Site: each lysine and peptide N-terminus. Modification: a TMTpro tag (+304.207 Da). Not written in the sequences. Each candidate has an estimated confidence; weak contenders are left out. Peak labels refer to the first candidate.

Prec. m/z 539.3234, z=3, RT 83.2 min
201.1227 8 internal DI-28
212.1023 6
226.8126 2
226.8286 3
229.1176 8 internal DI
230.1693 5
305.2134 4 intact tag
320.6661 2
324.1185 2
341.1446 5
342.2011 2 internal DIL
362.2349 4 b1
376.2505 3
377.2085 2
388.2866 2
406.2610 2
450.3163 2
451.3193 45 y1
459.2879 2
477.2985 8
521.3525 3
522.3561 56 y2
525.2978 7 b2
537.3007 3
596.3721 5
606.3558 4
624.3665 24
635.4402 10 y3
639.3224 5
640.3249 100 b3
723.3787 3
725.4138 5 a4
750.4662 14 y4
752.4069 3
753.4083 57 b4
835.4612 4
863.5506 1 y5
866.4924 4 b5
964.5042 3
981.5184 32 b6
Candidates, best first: {"GYDILDLAK": 0.99}
PTMs: only the fixed ones
Elemental formula: C62[13C]14H124N12[15N]4O21
Precursor error: +0.4 ppm
Bonds covered: 8 of 8
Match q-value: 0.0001

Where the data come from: The enzyme used for digestion was trypsin. Instrument | Orbitrap Fusion Lumos.